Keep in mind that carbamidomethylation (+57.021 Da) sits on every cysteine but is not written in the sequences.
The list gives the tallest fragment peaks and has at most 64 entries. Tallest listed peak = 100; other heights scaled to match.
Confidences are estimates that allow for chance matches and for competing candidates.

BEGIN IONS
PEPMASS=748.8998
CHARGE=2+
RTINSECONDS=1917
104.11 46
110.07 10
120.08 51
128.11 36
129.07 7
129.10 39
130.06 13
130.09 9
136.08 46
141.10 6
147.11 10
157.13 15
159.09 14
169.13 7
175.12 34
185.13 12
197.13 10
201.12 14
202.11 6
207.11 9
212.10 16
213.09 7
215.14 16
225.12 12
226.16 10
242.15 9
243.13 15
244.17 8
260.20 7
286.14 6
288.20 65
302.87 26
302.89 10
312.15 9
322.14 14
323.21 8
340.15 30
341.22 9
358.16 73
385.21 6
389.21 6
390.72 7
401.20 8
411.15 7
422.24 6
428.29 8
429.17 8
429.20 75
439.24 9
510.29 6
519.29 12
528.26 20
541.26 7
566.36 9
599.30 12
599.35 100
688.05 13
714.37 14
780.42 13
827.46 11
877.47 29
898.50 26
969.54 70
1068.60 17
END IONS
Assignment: [Acetyl]-ISDAVAALDPVDLR (prob. 90%)
Calculated monoisotopic mass: 1495.7882 Da; Precursor error: -2.1 ppm; Bond coverage: 10 of 13; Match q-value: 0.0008; Taxon: Mus musculus
Peak labels: 128.11 [a1], 157.13 [internal AL-CO], 169.13 [internal PV-CO], 175.12 [y1], 185.13 [internal AL], 197.13 [internal PV], 213.09 [internal DP], 215.14 [a2], 225.12 [b2-H2O], 242.15 [internal AVA], 243.13 [b2], 286.14 [internal DAV], 288.20 [y2], 312.15 [internal DPV], 340.15 [b3-H2O], 358.16 [b3], 401.20 [a4], 429.20 [b4], 528.26 [b5], 599.30 [b6], 599.35 [y5], 714.37 [y6], 827.46 [y7], 898.50 [y8], 969.54 [y9], 1068.60 [y10]

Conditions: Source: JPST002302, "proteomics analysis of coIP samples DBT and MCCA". This one is from Mus musculus. The sample: treatment: anti-MCCA antibody pull-down. Digestion of the proteins employed trypsin. The instrument in this experiment was Q Exactive; ions were fragmented by HCD.